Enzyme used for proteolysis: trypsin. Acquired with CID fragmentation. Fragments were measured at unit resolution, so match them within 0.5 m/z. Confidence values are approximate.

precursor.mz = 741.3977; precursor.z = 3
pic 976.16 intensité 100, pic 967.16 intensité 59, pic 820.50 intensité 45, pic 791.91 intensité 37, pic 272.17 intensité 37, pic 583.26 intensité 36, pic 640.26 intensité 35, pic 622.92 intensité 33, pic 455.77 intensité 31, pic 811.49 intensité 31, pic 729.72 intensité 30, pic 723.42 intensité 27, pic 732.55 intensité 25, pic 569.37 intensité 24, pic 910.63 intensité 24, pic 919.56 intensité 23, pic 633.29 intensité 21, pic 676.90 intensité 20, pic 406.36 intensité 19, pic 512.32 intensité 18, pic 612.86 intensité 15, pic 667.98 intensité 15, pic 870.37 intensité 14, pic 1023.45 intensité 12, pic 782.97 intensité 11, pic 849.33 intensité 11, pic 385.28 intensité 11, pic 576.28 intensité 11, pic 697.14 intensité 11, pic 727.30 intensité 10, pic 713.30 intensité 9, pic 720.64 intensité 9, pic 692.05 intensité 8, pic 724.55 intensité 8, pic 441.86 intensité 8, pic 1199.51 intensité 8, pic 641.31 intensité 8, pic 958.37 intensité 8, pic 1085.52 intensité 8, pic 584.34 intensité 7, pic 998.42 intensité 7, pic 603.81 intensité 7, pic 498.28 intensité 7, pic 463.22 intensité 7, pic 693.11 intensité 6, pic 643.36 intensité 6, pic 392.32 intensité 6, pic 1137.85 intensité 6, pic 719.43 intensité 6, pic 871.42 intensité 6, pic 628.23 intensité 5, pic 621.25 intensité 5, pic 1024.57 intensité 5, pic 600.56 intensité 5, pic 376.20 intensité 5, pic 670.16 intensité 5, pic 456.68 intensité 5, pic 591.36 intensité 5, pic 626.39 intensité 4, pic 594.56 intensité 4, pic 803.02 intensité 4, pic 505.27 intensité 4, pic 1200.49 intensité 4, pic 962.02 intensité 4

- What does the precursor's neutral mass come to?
  A neutral mass of 2221.171 Da follows from (m/z − 1.00728) × 3.

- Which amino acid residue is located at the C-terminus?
  Arginine, symbol R.

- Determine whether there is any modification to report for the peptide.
  Yes, as follows: a TMT 6/10/11-plex tag on the N-terminus.

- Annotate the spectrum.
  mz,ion
976.16,b16^2
967.16,b16-H2O^2
820.50,b13^2
791.91,b12^2
272.17,y2
583.26,y5
640.26,y6
455.77,b6^2
811.49,b5 or b13-H2O^2
723.42,y7-H2O
732.55,b11-H2O^2
569.37,b3 or b8^2
910.63,b6 or b15-H2O^2
919.56,b15^2
676.90,b10^2
406.36,b5^2
512.32,b7^2
612.86,b9^2
667.98,b10-H2O^2
870.37,y8
1023.45,b7
782.97,b12-H2O^2
385.28,y3
724.55,y7-H2O 13C
1199.51,y11
641.31,y6 13C
1085.52,y10
584.34,y5 13C
998.42,y9
603.81,b9-H2O^2
498.28,b2
871.42,y8 13C
600.56,y11^2
591.36,y11-H2O^2
1200.49,y11 13C

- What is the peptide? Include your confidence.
  [TMT6plex]-MHALEVLNSQETGPTLPR (confidence 0.99)

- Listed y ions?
  y2, y3, y5, y6, y8, y9, y10 and y11.

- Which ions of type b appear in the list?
  b2, b5, b6, b7, b9, b10, b12, b13, b15 and b16.

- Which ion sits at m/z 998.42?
  Ion y9 is the peak at m/z 998.42: the last 9 residues (QETGPTLPR), charge 1+.